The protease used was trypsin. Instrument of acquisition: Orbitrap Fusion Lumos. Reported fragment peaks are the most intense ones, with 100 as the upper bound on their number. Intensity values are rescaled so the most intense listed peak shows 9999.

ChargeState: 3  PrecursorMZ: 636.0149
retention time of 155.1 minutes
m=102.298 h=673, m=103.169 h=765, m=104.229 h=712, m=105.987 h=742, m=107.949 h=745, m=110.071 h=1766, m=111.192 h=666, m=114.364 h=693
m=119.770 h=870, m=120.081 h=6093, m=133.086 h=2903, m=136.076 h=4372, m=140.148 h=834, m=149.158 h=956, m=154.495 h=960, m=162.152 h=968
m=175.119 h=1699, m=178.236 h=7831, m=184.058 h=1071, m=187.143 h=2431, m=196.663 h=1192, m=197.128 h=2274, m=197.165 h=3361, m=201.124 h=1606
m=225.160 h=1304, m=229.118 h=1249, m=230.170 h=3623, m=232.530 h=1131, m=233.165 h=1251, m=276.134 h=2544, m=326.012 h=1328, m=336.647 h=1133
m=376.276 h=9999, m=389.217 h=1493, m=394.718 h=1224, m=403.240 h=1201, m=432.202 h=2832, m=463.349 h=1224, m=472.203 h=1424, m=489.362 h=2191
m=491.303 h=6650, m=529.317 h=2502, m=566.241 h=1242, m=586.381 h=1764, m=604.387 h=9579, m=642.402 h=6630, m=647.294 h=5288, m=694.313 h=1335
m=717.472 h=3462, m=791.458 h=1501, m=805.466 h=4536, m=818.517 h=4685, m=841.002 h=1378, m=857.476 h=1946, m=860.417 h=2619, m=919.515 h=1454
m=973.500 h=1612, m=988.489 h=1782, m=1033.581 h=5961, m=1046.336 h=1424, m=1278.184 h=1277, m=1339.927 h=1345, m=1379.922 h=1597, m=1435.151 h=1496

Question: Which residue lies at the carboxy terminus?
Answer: Arginine, R.

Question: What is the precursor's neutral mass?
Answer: First m/z − 1.00728, then × 3: 1905.023 Da.

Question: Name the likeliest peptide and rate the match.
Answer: (tmt)-GLELYLDLLSQPC(cam)R
Confidence in the match: 0.99
Other possibilities: none

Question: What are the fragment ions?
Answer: [(175.119, "y1"), (432.202, "y3"), (647.294, "y5"), (988.489, "y8"), (529.317, "b3"), (642.402, "b4"), (805.466, "b5"), (1033.581, "b7"), (136.076, "imm Y"), (230.170, "tag ion")]

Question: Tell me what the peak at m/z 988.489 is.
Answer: Identity of m/z 988.489: y8 - the last 8 residues (DLLSQPCR), charge 1+.

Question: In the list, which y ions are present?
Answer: y1, y3, y5 and y8.

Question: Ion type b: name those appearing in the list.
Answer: b3, b4, b5 and b7.